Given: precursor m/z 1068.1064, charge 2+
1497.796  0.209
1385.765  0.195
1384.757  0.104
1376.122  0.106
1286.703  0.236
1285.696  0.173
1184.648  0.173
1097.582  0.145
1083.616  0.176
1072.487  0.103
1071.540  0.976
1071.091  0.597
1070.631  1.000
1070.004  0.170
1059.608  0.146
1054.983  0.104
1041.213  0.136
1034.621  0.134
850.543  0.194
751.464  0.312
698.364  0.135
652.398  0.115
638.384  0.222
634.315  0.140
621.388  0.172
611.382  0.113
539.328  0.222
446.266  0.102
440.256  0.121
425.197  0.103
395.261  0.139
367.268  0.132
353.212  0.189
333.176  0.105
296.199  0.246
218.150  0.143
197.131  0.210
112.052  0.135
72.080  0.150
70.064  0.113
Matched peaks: imm(P) at 70.064 | imm(V) at 72.080 | b(2) at 197.131 | y(2) at 218.150 | b(3) at 296.199 | y(3) at 333.176 | a(4) at 367.268 | b(4) at 395.261 | y(4) at 446.266 | b(6) at 539.328 | b(7) at 638.384 | b(8) at 751.464 | b(9) at 850.543 | b(11)-H2O at 1034.621 | p-NH3^2+ at 1059.608 | y(10) at 1083.616 | y(11) at 1184.648 | y(12) at 1285.696 | y(12) isotope at 1286.703 | y(13) at 1384.757
Putative peptide: VPVVGSVIVTTPQDLALLDAK
ID confidence: firm, 99%
Calculated mass: 2134.2249 Da
Cleavages seen: 12 of 20
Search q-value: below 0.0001
From protein: Iron-sulfur cluster carrier protein (mrp, Q88NV6)
Position in protein: 231-251
Organism: Pseudomonas putida
Measured neutral mass: 2134.198 Da
Order not fixed by the main ion series: V1-P2, G5-S6, P12-L17, A20-K21

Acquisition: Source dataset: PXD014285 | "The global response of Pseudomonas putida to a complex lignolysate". This sample is of Pseudomonas putida KT2440 origin. Conditions of this sample: strain: KT2440; material: cell pellet; time: 10 hours. Proteins were cut into peptides with trypsin. Instrument: 6550 iFunnel Q-TOF LC/MS.